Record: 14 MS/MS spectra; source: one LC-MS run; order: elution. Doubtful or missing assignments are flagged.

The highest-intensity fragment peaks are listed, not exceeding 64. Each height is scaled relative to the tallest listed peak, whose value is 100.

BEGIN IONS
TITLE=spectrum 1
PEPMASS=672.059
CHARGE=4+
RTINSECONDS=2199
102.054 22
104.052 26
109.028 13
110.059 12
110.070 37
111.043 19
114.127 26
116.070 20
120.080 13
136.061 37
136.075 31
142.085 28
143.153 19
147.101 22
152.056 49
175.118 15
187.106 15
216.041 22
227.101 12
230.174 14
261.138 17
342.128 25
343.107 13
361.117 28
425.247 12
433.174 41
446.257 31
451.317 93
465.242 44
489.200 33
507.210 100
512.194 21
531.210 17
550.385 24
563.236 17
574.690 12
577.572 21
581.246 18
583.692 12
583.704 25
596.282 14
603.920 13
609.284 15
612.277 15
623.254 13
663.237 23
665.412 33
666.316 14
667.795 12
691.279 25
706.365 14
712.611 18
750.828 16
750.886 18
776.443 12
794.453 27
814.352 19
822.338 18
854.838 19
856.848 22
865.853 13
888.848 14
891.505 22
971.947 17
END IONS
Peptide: [+304.2071]-C[+57.0215]MM[+15.9949]AQY[+79.9663]NRHDSPEDVK[+304.2071]
Reliability: low
Close rivals: [+304.2071]-C[+57.0215]M[+15.9949]MAQY[+79.9663]NRHDSPEDVK[+304.2071] (low); [+304.2071]-C[+57.0215]M[+15.9949]MAQYNRHDS[+79.9663]PEDVK[+304.2071] (very low)
The fragments leave the site open.
Protein's organism: Homo sapiens
Measured neutral mass: 2684.207 Da
What each peak is for the first candidate:
451.32 y1
550.39 y2
665.41 y3
794.45 y4
891.51 y5
446.26 y5²⁺
750.89 y10²⁺
971.95 y13²⁺
465.24 b1
596.28 b2
814.35 b4
712.61 b14³⁺
776.44 y4-H2O
888.85 b11-H2O²⁺
667.80 prec-NH3⁴⁺
342.13 internal PED
102.05 imm E
104.05 imm M
110.07 imm H
136.08 imm Y
216.04 imm Y(ph)

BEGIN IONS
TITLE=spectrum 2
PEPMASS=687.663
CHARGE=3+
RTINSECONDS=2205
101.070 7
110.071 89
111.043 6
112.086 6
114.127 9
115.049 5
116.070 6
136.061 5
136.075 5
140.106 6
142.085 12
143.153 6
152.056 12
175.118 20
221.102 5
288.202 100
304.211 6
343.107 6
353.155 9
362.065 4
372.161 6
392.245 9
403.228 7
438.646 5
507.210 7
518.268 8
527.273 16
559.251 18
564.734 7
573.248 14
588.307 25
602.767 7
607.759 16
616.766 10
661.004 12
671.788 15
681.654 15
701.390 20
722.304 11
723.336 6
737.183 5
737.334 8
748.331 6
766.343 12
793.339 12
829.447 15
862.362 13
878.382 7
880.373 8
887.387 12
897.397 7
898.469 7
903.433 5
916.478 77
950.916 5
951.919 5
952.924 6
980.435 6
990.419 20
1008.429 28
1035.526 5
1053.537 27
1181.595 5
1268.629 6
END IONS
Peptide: [+304.2071]-SSY[+79.9663]ASQHSQLGQDLR
Reliability: very high
Formula: C77[13C]7H135N24[15N]2O32P
Matched intensity: 77%
Protein's organism: Homo sapiens
Measured neutral mass: 2059.967 Da
What each peak is:
175.12 y1
288.20 y2
403.23 y3
588.31 y5
701.39 y6
829.45 y7
916.48 y8
1053.54 y9
527.27 y9²⁺
1181.60 y10
1268.63 y11
392.25 b1
722.30 b3
793.34 b4
880.37 b5
1008.43 b6
573.25 b7²⁺
616.77 b8²⁺
737.33 b10²⁺
887.39 b13²⁺
898.47 y8-H2O
1035.53 y9-H2O
518.27 y9-H2O²⁺
862.36 b5-H2O
990.42 b6-H2O
564.73 b7-NH3²⁺
607.76 b8-H2O²⁺
671.79 b9-H2O²⁺
878.38 b13-H2O²⁺
980.44 a6
681.65 prec-H2O³⁺
353.16 internal SQH
101.07 imm Q
110.07 imm H
112.09 imm R-NH3
136.08 imm Y

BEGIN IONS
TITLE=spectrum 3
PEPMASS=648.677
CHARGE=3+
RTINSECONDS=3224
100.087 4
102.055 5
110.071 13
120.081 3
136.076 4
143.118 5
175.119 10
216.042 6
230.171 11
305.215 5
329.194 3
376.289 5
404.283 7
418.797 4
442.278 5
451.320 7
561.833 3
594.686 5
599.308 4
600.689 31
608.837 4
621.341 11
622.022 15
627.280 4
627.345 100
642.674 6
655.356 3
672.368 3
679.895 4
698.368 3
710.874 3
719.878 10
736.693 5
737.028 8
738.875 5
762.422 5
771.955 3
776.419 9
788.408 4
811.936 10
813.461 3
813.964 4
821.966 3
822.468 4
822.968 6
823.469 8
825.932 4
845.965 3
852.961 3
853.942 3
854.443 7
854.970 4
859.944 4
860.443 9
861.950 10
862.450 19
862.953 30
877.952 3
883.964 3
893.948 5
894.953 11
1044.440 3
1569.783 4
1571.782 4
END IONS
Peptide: [+304.2071]-VK[+304.2071]Y[+79.9663]ETELAM[+15.9949]R
Reliability: high
Formula: C70[13C]14H141N16[15N]4O27PS
Matched intensity: 39%
Protein's organism: Homo sapiens
Measured neutral mass: 1943.009 Da
What each peak is:
175.12 y1
404.28 b1
418.80 b2²⁺
655.36 b5²⁺
719.88 b6²⁺
776.42 b7²⁺
811.94 b8²⁺
329.19 y3-CH4SO
442.28 y4-CH4SO
672.37 y6-CH4SO
1044.44 y8-CH4SO
710.87 b6-H2O²⁺
376.29 a1
627.35 prec-CH4SO³⁺
642.67 prec-H2O³⁺
102.06 imm E
136.08 imm Y
216.04 imm Y(ph)
305.22 cleaved tag

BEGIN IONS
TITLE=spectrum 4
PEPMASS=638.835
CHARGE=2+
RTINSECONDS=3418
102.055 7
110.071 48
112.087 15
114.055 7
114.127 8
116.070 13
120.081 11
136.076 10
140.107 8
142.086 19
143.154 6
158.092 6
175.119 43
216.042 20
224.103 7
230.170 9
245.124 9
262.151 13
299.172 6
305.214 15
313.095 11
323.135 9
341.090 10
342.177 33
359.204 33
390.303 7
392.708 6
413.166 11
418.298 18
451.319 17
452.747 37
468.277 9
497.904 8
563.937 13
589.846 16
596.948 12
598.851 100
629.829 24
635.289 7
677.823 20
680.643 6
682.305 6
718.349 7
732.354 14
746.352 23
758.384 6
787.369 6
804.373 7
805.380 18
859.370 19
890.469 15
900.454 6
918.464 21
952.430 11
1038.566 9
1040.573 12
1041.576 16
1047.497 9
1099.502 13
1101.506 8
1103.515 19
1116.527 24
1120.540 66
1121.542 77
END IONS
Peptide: [+304.2071]-LGY[+79.9663]SIPSR
Reliability: very high
Formula: C48[13C]7H91N12[15N]2O18P
Matched intensity: 32%
Protein's organism: Homo sapiens
Measured neutral mass: 1275.655 Da
What each peak is:
175.12 y1
262.15 y2
359.20 y3
859.37 y7
418.30 b1
718.35 b3
805.38 b4
918.46 b5
158.09 y1-NH3
245.12 y2-NH3
342.18 y3-NH3
787.37 b4-H2O
900.45 b5-H2O
390.30 a1
890.47 a5
589.85 prec-H3PO4²⁺
629.83 prec-H2O²⁺
112.09 imm R-NH3
136.08 imm Y
216.04 imm Y(ph)
305.21 cleaved tag

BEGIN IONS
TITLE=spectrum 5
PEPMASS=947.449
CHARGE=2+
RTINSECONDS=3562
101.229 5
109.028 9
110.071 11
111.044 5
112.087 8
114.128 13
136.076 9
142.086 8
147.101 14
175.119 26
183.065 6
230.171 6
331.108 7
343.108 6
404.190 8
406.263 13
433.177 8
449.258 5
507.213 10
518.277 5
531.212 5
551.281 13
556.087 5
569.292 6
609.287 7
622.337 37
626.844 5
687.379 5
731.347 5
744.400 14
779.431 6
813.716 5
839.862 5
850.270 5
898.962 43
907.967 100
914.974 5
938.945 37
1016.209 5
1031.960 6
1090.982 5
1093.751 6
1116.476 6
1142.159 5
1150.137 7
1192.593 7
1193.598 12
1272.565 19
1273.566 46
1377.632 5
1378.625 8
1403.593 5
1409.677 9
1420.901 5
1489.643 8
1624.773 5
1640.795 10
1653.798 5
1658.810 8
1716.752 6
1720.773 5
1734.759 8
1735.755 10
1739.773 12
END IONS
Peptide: [+304.2071]-TTDGVY[+79.9663]EGVAIGGDR
Reliability: very high
Formula: C71[13C]7H126N19[15N]2O31P
Matched intensity: 27%
Protein's organism: Homo sapiens
Measured neutral mass: 1892.883 Da
What each peak is:
175.12 y1
404.19 y4
687.38 y7
744.40 y8
1116.48 y10
1272.57 y12
406.26 b1
622.34 b3
1377.63 b10
938.95 prec-NH3²⁺
112.09 imm R-NH3
136.08 imm Y
1378.63 b10 iso1

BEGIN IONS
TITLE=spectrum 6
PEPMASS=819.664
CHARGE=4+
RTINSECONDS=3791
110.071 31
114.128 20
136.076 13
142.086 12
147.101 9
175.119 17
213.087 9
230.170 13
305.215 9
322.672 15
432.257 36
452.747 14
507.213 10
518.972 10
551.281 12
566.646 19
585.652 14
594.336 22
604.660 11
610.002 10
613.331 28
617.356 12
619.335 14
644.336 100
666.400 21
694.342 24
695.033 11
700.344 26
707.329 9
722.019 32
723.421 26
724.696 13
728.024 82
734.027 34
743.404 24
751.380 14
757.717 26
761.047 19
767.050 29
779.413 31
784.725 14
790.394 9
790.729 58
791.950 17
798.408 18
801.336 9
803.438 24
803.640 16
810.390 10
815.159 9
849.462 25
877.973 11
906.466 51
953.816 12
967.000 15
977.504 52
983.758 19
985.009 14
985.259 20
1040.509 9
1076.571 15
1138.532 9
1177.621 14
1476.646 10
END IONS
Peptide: [+304.2071]-K[+304.2071]THIQDNHDGTY[+79.9663]TVAYVPDVTGR
Reliability: high
Close rivals: [+304.2071]-K[+304.2071]THIQDNHDGT[+79.9663]YTVAYVPDVTGR (very low)
The fragments leave the site open.
Formula: C128[13C]14H222N35[15N]4O47P
Matched intensity: 51%
Protein's organism: Homo sapiens
Measured neutral mass: 3274.627 Da
What each peak is for the first candidate:
175.12 y1
432.26 y4
644.34 y6
322.67 y6²⁺
743.40 y7
906.47 y8
977.50 y9
1076.57 y10
1177.62 y11
666.40 b6²⁺
723.42 b7²⁺
791.95 b8²⁺
849.46 b9²⁺
566.65 b9³⁺
877.97 b10²⁺
585.65 b10³⁺
619.34 b11³⁺
700.34 b12³⁺
734.03 b13³⁺
767.05 b14³⁺
790.73 b15³⁺
815.16 prec-H2O⁴⁺
213.09 internal PD
110.07 imm H
136.08 imm Y
305.22 cleaved tag

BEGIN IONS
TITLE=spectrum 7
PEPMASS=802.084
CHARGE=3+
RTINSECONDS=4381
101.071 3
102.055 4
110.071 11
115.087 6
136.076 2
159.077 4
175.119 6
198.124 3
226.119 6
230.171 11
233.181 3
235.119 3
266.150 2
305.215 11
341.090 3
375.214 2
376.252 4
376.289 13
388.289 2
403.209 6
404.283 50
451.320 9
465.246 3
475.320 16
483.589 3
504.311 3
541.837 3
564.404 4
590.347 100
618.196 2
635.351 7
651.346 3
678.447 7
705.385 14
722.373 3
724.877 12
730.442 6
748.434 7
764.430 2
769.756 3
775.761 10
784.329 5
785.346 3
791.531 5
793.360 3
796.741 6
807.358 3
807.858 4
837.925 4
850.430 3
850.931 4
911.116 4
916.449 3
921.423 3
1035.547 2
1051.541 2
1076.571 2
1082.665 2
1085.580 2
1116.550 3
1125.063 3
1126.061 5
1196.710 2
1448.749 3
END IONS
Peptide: [+304.2071]-AQSNPY[+79.9663]YNGPHLNLK[+304.2071]
Reliability: low
Close rivals: [+304.2071]-AQSNPYY[+79.9663]NGPHLNLK[+304.2071] (low)
The fragments leave the site open.
Protein's organism: Homo sapiens
Measured neutral mass: 2403.230 Da
What each peak is for the first candidate:
451.32 y1
564.40 y2
678.45 y3
791.53 y4
1082.67 y7
541.84 y7²⁺
1196.71 y8
850.43 y11²⁺
376.25 b1
504.31 b2
705.39 b4
807.36 b11²⁺
590.35 y8-NH3²⁺
618.20 internal NPY[+79.9663]Y
101.07 imm Q
110.07 imm H
136.08 imm Y
305.22 cleaved tag
807.86 b11²⁺ iso1
850.93 y11²⁺ iso1

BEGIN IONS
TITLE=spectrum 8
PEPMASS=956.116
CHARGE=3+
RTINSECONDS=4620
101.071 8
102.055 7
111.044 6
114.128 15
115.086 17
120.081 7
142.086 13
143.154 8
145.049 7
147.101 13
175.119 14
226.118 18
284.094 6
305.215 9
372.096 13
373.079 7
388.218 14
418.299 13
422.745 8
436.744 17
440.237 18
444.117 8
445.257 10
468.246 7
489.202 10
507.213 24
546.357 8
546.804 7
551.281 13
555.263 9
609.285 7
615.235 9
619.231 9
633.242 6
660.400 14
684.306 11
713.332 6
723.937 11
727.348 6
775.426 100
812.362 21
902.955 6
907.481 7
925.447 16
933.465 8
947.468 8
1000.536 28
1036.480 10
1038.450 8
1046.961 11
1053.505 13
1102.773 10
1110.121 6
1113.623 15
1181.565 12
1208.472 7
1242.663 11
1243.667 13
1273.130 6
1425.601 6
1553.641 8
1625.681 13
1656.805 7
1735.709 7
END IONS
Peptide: [+304.2071]-LQNDPQLEAEY[+79.9663]QQLQEDHQR
Reliability: very high
Formula: C112[13C]7H186N33[15N]2O45P
Matched intensity: 54%
Protein's organism: Homo sapiens
Measured neutral mass: 2865.326 Da
What each peak is:
175.12 y1
440.24 y3
555.26 y4
684.31 y5
812.36 y6
925.45 y7
1053.51 y8
1181.57 y9
1553.64 y11
418.30 b1
546.36 b2
660.40 b3
775.43 b4
1000.54 b6
1113.62 b7
1242.66 b8
1036.48 y8-NH3
1735.71 y13-H2O
226.12 internal PQ
372.10 internal Y[+79.9663]Q
373.08 internal EY[+79.9663]
444.12 internal AEY[+79.9663]
468.25 internal PQLE
101.07 imm Q
102.06 imm E
305.22 cleaved tag
1243.67 b8 iso1

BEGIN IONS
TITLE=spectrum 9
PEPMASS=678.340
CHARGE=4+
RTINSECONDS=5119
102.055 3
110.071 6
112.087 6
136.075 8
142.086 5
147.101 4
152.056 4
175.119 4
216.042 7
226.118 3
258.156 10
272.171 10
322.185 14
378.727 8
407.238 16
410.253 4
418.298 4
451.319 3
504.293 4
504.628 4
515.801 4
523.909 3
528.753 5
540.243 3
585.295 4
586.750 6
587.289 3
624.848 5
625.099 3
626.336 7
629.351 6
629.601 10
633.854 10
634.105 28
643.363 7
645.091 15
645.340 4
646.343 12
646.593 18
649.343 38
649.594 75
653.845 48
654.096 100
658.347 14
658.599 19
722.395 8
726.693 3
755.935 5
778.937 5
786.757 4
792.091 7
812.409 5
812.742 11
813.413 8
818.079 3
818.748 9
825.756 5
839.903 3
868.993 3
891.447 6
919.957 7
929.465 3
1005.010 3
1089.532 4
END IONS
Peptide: [+304.2071]-LSSARPGGLGSSS[+79.9663]LY[+79.9663]GLGASRPR
Reliability: low
Close rivals: [+304.2071]-LSSARPGGLGS[+79.9663]SSLY[+79.9663]GLGASRPR (very low); [+304.2071]-LSSARPGGLGSS[+79.9663]SLY[+79.9663]GLGASRPR (very low)
The fragments leave the site open.
Protein's organism: Homo sapiens
Measured neutral mass: 2709.331 Da
What each peak is for the first candidate:
175.12 y1
272.17 y2
258.16 y4²⁺
643.36 y6
322.19 y6²⁺
378.73 y7²⁺
407.24 y8²⁺
528.75 y9²⁺
585.30 y10²⁺
418.30 b1
410.25 b5²⁺
515.80 b8²⁺
626.34 y6-NH3
722.40 b13-H3PO4²⁺
778.94 b14-H3PO4²⁺
653.85 prec-H3PO4⁴⁺
112.09 imm R-NH3
136.08 imm Y
216.04 imm Y(ph)
654.10 prec-H3PO4⁴⁺ iso1

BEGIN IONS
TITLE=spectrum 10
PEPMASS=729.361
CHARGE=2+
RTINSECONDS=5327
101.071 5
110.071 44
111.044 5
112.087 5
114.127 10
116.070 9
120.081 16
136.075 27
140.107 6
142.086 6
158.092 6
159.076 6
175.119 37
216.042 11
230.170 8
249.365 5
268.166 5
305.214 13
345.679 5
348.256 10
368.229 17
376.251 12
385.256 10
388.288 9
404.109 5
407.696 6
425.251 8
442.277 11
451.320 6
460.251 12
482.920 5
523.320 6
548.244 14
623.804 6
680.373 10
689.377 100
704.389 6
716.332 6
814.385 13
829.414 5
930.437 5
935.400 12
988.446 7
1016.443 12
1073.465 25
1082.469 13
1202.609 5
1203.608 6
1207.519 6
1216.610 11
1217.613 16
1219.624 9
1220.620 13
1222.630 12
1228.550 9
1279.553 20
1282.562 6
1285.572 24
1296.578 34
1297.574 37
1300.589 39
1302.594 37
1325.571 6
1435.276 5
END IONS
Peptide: [+304.2071]-AFSYY[+79.9663]GPLR
Reliability: low
Close rivals: [+304.2071]-AFSY[+79.9663]YGPLR (low)
The fragments leave the site open.
Protein's organism: Homo sapiens
Measured neutral mass: 1456.707 Da
What each peak is for the first candidate:
175.12 y1
385.26 y3
442.28 y4
935.40 y7
1082.47 y8
376.25 b1
523.32 b2
1016.44 b5
1073.47 b6
158.09 y1-NH3
368.23 y3-NH3
425.25 y4-NH3
348.26 a1
988.45 a5
680.37 prec-H3PO4²⁺
268.17 internal GPL
112.09 imm R-NH3
120.08 imm F
136.08 imm Y
216.04 imm Y(ph)
305.21 cleaved tag

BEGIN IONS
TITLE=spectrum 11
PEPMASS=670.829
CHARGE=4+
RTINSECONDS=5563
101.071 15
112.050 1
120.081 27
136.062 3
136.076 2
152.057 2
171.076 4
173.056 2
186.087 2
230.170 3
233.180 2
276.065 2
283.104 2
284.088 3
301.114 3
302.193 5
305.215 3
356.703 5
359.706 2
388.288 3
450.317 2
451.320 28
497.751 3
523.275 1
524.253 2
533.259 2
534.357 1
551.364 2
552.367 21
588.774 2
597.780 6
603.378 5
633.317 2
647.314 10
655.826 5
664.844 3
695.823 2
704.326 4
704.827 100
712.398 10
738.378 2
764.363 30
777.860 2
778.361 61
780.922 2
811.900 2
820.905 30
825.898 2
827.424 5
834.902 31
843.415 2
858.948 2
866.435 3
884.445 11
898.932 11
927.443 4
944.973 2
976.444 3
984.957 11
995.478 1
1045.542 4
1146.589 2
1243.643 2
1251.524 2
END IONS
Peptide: [+304.2071]-YY[+79.9663]RPTEVDFLQGDC[+57.0215]TK[+304.2071]
Reliability: high
Close rivals: [+304.2071]-Y[+79.9663]YRPTEVDFLQGDC[+57.0215]TK[+304.2071] (very low)
The fragments leave the site open.
Formula: C104[13C]14H181N24[15N]4O38PS
Matched intensity: 74%
Protein's organism: Homo sapiens
Measured neutral mass: 2679.287 Da
What each peak is for the first candidate:
451.32 y1
552.37 y2
712.40 y3
356.70 y3²⁺
827.42 y4
884.45 y5
533.26 b5²⁺
597.78 b6²⁺
647.31 b7²⁺
704.83 b8²⁺
778.36 b9²⁺
834.90 b10²⁺
898.93 b11²⁺
927.44 b12²⁺
984.96 b13²⁺
534.36 y2-H2O
866.44 y5-H2O
995.48 y6-NH3
497.75 y6-H2O²⁺
524.25 b5-H2O²⁺
588.77 b6-H2O²⁺
695.82 b8-H2O²⁺
825.90 b10-H2O²⁺
976.44 b13-NH3²⁺
173.06 internal GD
186.09 internal QG
276.07 internal DC[+57.0215]
301.11 internal QGD
101.07 imm Q
120.08 imm F
136.08 imm Y
305.22 cleaved tag

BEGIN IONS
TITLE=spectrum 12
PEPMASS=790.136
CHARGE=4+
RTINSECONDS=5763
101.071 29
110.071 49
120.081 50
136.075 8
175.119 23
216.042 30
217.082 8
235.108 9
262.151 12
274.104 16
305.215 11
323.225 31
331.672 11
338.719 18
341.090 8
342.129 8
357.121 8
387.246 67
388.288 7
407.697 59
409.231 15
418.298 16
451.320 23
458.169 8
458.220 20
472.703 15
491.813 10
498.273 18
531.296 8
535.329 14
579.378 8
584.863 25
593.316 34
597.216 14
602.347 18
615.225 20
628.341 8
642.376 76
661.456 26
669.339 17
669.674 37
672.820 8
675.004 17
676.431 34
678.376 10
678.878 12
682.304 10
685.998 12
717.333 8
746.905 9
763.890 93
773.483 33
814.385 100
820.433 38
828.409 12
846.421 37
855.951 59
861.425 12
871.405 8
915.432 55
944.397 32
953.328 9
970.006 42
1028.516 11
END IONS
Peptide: [+304.2071]-K[+304.2071]STGSVDY[+79.9663]LALDFQPSS[+79.9663]PSPHR
Reliability: high
Close rivals: [+304.2071]-K[+304.2071]STGSVDY[+79.9663]LALDFQPS[+79.9663]SPSPHR (very low)
The fragments leave the site open.
Formula: C121[13C]14H213N31[15N]4O47P2
Matched intensity: 46%
Protein's organism: Homo sapiens
Measured neutral mass: 3156.515 Da
What each peak is for the first candidate:
175.12 y1
409.23 y3
593.32 y5
944.40 y8
472.70 y8²⁺
491.81 b4²⁺
535.33 b5²⁺
584.86 b6²⁺
642.38 b7²⁺
763.89 b8²⁺
820.43 b9²⁺
855.95 b10²⁺
970.01 b12²⁺
331.67 y6-H3PO4²⁺
846.42 y8-H3PO4
357.12 internal Y[+79.9663]L
101.07 imm Q
110.07 imm H
120.08 imm F
136.08 imm Y
216.04 imm Y(ph)
305.22 cleaved tag

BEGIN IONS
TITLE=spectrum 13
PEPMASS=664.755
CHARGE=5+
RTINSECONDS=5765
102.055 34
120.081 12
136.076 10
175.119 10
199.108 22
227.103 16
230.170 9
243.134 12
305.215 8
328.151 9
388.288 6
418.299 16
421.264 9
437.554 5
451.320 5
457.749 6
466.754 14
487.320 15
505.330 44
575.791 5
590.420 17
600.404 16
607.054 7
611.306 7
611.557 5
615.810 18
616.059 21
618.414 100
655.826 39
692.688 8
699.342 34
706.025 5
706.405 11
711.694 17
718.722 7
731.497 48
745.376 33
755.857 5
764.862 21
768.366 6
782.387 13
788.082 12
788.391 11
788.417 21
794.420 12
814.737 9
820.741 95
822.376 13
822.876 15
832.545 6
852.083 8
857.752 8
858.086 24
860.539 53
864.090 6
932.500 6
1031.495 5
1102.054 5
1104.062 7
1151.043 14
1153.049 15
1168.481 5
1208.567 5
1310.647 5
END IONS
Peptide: [+304.2071]-ISILEPETGK[+304.2071]DMSPY[+79.9663]EAYK[+304.2071]R
Reliability: moderate
Close rivals: [+304.2071]-ISILEPETGK[+304.2071]DMSPYEAY[+79.9663]K[+304.2071]R (very low)
The fragments leave the site open.
Protein's organism: Homo sapiens
Measured neutral mass: 3318.739 Da
What each peak is for the first candidate:
175.12 y1
421.26 y4²⁺
1310.65 y7
655.83 y7²⁺
437.55 y7³⁺
699.34 y8²⁺
764.86 y9²⁺
822.38 y10²⁺
692.69 y11³⁺
711.69 y12³⁺
745.38 y13³⁺
788.39 y14³⁺
820.74 y15³⁺
418.30 b1
505.33 b2
618.41 b3
731.50 b4
860.54 b5
755.86 y9-H2O²⁺
487.32 b2-H2O
600.40 b3-H2O
590.42 a3
832.55 a5
199.11 internal EP-CO
227.10 internal EP
243.13 internal LE
328.15 internal PET
706.41 internal TGK[+304.2071]D
932.50 internal PETGK[+304.2071]D
102.06 imm E
136.08 imm Y
305.22 cleaved tag
822.88 y10²⁺ iso1

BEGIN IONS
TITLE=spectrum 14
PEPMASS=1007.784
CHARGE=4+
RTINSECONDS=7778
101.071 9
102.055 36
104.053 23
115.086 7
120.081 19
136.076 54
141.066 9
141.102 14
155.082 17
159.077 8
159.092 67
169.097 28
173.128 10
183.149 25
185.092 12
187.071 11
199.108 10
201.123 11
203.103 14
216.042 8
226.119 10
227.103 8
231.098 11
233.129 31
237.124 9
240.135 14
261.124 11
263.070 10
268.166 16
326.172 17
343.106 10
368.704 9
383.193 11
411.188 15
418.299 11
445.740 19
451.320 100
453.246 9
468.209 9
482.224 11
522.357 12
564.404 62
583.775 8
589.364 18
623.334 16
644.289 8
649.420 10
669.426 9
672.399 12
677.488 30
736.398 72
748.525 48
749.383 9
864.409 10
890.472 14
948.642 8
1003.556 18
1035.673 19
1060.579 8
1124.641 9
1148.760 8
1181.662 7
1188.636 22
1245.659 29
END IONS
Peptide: [+304.2071]-LGGGM[+15.9949]PGLGQGPPTDAPAVDTAEQVY[+79.9663]ISSLALLK[+304.2071]
Reliability: moderate
Measured neutral mass: 4027.107 Da
What each peak is:
451.32 y1
564.40 y2
677.49 y3
748.53 y4
948.64 y6
1035.67 y7
1148.76 y8
418.30 b1
589.36 b4
736.40 b5
890.47 b7
1003.56 b8
1060.58 b9
1188.64 b10
1245.66 b11
672.40 b5-CH4SO
1124.64 b10-CH4SO
1181.66 b11-CH4SO
141.10 internal AP-CO
155.08 internal PG
159.08 internal DA-CO
169.10 internal AP
173.13 internal IS-CO
187.07 internal DA
199.11 internal PT
201.12 internal IS
240.14 internal APA
268.17 internal PGL
343.11 internal VY[+79.9663]
383.19 internal PAVD
411.19 internal PPTD
453.25 internal PGLGQ
482.22 internal PPTDA
101.07 imm Q
102.06 imm E
104.05 imm M
136.08 imm Y
216.04 imm Y(ph)

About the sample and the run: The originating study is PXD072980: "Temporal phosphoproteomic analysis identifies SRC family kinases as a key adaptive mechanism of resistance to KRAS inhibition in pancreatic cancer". The material is from Homo sapiens. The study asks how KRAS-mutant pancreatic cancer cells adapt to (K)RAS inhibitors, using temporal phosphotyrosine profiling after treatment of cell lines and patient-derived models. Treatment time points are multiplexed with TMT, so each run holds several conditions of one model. Conditions of this sample: material: pancreatic cancer cells. The digest was prepared with trypsin. Measured on Orbitrap Exploris 480 (HCD).